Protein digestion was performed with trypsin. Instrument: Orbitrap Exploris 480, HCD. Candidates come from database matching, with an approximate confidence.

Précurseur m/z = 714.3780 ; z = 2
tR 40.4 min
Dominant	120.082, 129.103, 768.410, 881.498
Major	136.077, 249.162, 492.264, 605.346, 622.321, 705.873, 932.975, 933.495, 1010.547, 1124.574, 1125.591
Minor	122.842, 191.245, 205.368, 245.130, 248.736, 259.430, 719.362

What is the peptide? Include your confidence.
GVFNELYISMVR
Confidence in the match: 99%
Other possibilities: -

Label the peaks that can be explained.
492.264 y4 | 605.346 y5 | 768.410 y6 | 881.498 y7 | 1010.547 y8 | 1124.574 y9 | 129.103 a2 | 705.873 precursor-NH3++ | 120.082 imm F | 136.077 imm Y

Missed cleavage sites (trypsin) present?
There are none.